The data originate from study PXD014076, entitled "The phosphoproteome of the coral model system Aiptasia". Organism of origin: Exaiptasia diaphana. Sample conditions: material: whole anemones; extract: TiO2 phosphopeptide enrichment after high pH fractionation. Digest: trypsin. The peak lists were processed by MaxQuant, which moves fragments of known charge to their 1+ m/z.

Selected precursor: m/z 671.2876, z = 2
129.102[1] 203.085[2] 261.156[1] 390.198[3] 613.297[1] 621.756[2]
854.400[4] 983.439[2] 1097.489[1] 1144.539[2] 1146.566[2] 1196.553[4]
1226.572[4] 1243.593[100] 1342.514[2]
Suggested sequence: GS[+79.9663]REDLVDEGGK
Match confidence: fairly confident
Not ruled out: -
PTMs: phosphorylation on S2; Theoretical neutral mass: 1340.5609 Da; Precursor error: -0.2 ppm; Cleavages seen: 2 of 11; Organism: Exaiptasia diaphana; Measured neutral mass: 1340.561 Da; Residues the ladder does not order: G1-D8, G10-K12
Marked peaks: 129.102 (y1-H2O), 261.156 (y3), 390.198 (y4), 854.400 (b8-H3PO4), 983.439 (b9-H3PO4), 1097.489 (b11-H3PO4)